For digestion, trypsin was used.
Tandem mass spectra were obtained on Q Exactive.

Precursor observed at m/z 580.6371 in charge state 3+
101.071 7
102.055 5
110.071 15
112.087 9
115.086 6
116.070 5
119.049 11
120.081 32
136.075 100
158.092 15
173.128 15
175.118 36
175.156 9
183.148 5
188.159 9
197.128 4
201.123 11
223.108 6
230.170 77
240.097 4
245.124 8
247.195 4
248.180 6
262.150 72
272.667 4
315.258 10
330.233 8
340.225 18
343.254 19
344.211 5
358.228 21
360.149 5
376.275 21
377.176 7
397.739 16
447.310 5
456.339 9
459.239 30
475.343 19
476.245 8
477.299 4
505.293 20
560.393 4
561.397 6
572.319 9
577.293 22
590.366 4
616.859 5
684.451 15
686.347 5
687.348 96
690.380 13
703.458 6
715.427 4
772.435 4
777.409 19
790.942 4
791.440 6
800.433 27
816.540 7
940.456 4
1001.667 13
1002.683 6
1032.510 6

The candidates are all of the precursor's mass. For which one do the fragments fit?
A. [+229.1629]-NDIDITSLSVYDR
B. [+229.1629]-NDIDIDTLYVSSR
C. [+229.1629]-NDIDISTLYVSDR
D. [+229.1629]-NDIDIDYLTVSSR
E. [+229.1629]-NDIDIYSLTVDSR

E. Matched ions (b and y): 7 for A, 8 for B, 9 for C, 8 for D and 12 for E.

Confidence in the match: 0.99
Marked peaks: y1 = 175.118, y2 = 262.150, y3 = 377.176, y4 = 476.245, y5 = 577.293, y6 = 690.380, y7 = 777.409, b1 = 344.211, b2 = 459.239, b3 = 572.319, b4 = 687.348, b5 = 800.433, y1-NH3 = 158.092, y2-NH3 = 245.124, y3-NH3 = 360.149, b7-H2O = 1032.510, a5 = 772.435, internal SL-CO = 173.128, internal SL = 201.123, immonium R-NH3 = 112.087, immonium Y = 136.075, intact tag = 230.170